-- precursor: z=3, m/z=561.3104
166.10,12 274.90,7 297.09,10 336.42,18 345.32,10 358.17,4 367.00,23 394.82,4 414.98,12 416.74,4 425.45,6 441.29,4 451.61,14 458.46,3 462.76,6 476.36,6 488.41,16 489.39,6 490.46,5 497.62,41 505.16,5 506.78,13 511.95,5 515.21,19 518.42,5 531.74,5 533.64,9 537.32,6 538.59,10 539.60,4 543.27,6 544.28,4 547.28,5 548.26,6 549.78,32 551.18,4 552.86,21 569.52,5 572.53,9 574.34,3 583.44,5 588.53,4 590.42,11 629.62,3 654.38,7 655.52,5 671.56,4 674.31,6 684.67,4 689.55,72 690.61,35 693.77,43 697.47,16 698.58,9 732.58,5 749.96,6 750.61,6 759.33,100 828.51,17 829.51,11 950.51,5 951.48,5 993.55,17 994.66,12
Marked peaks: 166.10 -> y1+; 297.09 -> y2+; 345.32 -> b4++; 458.46 -> b6++; 515.21 -> b7++; 572.53 -> b3-H2O+; 590.42 -> b3+; 629.62 -> b9++; 654.38 -> y5+; 671.56 -> b4-H2O+; 689.55 -> b4+; 690.61 -> b4+ iso1; 693.77 -> b10++; 759.33 -> b11++; 993.55 -> y8+; 994.66 -> y8+ iso1
Peptide: [TMTpro]-ALTVPELTQQMF
Est. probability: 99%
Modified residues: a TMTpro tag on the N-terminus | Molecular formula: C70[13C]7H125N15[15N]2O22S | Share of listed intensity explained: 46% | Precursor neutral mass: 1680.909 Da | Termini: one end was not made by the enzyme | Residues whose order the peaks leave open: A1-T3, P5-E6, T8-Q9

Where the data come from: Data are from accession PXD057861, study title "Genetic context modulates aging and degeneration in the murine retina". The biological material was derived from Mus musculus. Sample conditions: material: retina; mixed conditions: nine mouse strains at 4, 12 and 18 months, both sexes, plus pooled carrier channel. The protein sample was treated with trypsin for digestion. Tandem mass spectra were obtained on Orbitrap Eclipse by means of CID fragmentation. Expect fragment mass errors of up to 0.5 m/z.